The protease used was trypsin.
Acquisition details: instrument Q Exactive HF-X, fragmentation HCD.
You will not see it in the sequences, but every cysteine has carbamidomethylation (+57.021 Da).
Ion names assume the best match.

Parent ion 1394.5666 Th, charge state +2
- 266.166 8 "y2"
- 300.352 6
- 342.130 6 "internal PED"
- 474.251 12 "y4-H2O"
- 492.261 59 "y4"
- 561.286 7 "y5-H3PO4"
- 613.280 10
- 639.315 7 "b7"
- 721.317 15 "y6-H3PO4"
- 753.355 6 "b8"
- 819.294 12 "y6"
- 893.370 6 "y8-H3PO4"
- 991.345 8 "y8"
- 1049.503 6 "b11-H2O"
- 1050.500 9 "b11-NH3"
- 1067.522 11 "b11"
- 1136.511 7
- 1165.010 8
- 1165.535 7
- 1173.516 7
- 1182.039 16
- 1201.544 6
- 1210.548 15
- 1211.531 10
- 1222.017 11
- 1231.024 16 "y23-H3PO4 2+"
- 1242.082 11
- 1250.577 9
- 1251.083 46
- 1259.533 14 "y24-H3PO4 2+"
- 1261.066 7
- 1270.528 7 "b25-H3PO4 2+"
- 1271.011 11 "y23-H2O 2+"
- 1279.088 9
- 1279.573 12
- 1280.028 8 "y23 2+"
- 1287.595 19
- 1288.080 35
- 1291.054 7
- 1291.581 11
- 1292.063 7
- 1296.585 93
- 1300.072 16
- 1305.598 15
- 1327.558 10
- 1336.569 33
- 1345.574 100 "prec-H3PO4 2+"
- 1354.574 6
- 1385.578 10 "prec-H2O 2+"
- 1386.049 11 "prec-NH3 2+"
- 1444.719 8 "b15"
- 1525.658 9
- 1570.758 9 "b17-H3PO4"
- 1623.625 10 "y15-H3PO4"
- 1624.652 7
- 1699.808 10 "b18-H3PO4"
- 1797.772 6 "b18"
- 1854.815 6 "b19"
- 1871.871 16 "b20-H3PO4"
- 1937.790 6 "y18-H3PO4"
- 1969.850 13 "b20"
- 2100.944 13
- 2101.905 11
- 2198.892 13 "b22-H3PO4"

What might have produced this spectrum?
ATGPPSQNSNIGTGR[Label:13C(6)]GS[Phospho]EGDCS[Phospho]PEDK[Label:2H(4)], probability 0.85; else ATGPPSQNSNIGT[Phospho]GR[Label:13C(6)]GSEGDCS[Phospho]PEDK[Label:2H(4)], probability 0.10
The fragments leave the site open.

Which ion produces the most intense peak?
Ion prec-H3PO4 2+ is the peak at m/z 1345.574: the whole peptide after loss of phosphoric acid.

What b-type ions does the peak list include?
b7, b8, b11, b15, b18, b19 and b20.

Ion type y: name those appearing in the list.
y2, y4, y6, y8 and y23.

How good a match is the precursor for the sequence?
The m/z calculates to 1394.5618, so the error is +3.5 ppm.